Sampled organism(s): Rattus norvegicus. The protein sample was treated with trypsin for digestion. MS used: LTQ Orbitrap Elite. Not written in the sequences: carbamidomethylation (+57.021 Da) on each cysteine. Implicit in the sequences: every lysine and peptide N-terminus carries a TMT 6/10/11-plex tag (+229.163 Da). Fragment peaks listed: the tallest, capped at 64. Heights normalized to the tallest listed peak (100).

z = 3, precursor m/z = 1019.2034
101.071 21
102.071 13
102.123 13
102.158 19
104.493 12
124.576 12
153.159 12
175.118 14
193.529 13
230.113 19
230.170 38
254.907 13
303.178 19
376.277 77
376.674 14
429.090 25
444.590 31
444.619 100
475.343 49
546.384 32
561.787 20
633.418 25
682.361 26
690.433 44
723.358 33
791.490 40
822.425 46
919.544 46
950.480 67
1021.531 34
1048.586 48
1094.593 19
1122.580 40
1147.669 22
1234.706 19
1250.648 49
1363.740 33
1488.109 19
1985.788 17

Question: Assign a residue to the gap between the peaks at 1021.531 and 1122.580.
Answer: The spacing of 101.049 matches threonine (T), whose residue mass is 101.048.

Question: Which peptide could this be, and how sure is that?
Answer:
- N(deam)GFSSVQATQLQTTQSVEGATGSAVK (85%)
- something else (15%)

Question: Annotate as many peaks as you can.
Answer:
376.277  y1
950.480  b7
1250.648  b10
475.343  y2
1048.586  y9
919.544  y8
822.425  b6
690.433  y5
1122.580  b9
791.490  y6
230.170  cleaved tag
1021.531  b8
723.358  b5
1363.740  b11
546.384  y3
633.418  y4
1147.669  y10
101.071  Imm-Q
230.113  TQ internal
1234.706  y11

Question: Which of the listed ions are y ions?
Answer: y1, y2, y3, y4, y5, y6, y8, y9, y10 and y11.

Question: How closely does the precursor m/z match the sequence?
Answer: The m/z calculates to 1019.2031, so the error is +0.3 ppm.